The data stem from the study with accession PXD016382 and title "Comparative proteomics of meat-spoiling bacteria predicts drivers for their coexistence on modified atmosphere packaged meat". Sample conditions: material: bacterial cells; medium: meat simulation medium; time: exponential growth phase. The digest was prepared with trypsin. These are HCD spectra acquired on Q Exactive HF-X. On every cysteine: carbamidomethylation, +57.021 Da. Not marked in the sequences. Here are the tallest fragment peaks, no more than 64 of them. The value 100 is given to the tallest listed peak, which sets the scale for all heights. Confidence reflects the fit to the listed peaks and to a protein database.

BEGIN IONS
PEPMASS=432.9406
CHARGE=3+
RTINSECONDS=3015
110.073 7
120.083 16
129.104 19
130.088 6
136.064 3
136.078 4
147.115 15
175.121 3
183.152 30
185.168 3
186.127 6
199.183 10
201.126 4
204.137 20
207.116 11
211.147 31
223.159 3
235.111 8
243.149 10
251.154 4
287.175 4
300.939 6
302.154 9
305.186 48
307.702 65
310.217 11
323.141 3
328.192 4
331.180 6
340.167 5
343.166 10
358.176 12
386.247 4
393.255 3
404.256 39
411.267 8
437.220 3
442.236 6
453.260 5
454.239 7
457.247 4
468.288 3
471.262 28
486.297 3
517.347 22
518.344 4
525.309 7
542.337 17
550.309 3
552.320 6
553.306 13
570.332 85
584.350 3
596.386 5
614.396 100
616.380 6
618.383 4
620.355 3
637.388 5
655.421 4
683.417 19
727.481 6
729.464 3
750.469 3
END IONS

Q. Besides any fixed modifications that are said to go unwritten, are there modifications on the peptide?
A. No reportable modification.

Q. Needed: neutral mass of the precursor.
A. 1295.800 Da, calculated as (m/z − 1.00728) × 3.

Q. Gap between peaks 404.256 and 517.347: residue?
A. Peak-to-peak difference 113.091; matches leucine or isoleucine (L/I), residue mass 113.084.

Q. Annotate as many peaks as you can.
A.
- y1 +K, 147.12
- y2 +G, 204.14
- y3 +T, 305.19
- y4 +V, 404.26
- y5 +L, 517.35
- y6 +P, 614.40
- y6^2+, 307.70
- y7 +L, 727.48
- b2 +KN, 243.15
- b3 +D, 358.18
- b4 +L, 471.26
- b5 +V, 570.33
- b6 +L, 683.42
- y1-H2O, 129.10
- y1-NH3, 130.09
- y2-H2O, 186.13
- y3-H2O, 287.18
- y4-H2O, 386.25
- y6-H2O, 596.39
- b3-H2O, 340.17
- b4-NH3, 454.24
- b5-H2O, 552.32
- b5-NH3, 553.31
- a5, 542.34
- a6, 655.42
- internal-LP-CO, 183.15
- internal-VT, 201.13
- internal-LP, 211.15
- internal-VLP, 310.22
- internal-DLV, 328.19
- internal-NDL, 343.17
- internal-PLVT, 411.27
- internal-NDLV, 442.24
- internal-PLVTG, 468.29

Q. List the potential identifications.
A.
  KNDLVLPLVTGK (99%)

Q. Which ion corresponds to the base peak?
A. m/z 614.396 corresponds to y6, i.e. the last 6 residues (PLVTGK), charge 1+.